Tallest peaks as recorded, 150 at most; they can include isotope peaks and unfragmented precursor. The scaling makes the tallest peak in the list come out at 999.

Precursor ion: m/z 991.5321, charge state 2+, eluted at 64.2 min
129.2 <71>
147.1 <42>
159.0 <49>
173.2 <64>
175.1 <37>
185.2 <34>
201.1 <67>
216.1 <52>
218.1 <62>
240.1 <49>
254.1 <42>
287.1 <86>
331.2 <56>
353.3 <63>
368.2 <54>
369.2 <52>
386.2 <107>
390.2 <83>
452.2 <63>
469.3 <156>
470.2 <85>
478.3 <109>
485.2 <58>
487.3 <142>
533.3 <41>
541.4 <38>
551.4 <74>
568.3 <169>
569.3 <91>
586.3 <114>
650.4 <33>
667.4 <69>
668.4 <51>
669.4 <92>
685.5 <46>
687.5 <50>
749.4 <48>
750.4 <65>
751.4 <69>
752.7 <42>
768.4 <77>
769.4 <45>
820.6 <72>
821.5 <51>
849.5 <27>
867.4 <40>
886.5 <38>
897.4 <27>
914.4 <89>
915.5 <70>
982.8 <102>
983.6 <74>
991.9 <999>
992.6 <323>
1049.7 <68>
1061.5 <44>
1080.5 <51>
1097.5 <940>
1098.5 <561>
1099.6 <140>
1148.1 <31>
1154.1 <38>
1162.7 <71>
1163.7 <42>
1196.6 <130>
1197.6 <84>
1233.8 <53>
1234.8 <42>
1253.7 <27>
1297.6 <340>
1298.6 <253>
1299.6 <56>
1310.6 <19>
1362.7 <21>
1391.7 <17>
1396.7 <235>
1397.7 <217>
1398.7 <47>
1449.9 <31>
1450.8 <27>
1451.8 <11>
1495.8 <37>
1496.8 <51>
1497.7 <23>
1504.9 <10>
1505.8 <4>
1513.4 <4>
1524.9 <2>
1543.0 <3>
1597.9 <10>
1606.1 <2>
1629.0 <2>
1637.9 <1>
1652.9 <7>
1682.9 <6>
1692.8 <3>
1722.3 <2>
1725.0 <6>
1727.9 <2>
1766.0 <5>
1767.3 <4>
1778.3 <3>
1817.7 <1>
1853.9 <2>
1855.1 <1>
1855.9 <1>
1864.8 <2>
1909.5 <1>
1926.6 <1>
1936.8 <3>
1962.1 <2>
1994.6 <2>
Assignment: KEQFSEALQTTQIFLAK
Posterior probability: 90%
Next best: none found
Modifications: none | Formula: C90H144N22O28 | Calculated mass: 1981.0520 Da | Precursor error: -1.2 ppm | Matched intensity: 13% | Bonds covered: 11 of 16 | From protein: Dystonin (Dst, Q91ZU6) | Protein positions: 1484-1500 | Residues whose order the peaks leave open: K1-Q3, A7-L8, T10-Q12
Assigned peaks:
147.1  y1+
218.1  y2+
331.2  y3+
478.3  y4+
1049.7  y9+
1233.8  y11+
1362.7  y12+
1449.9  y13+
386.2  b3+
533.3  b4+
749.4  b6+
1061.5  b9+
1391.7  b12+
1504.9  b13+
129.2  y1-H2O+
201.1  y2-NH3+
240.1  b2-H2O+
368.2  b3-H2O+
982.8  precursor-H2O++
1234.8  y11+ iso1
1450.8  y13+ iso1
1505.8  b13+ iso1

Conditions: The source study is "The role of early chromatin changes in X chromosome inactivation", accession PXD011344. Sample origin: Mus musculus. Recorded for this sample: strain: TX1072 female embryonic stem cell line or derived clone; material: embryonic stem cell nuclear extract; extract: anti-FLAG immunoprecipitation, on-bead digest. The protease here was trypsin. Tandem mass spectra were obtained on Orbitrap Fusion by means of HCD fragmentation. Fragments were measured at unit resolution, so match them within 0.5 m/z.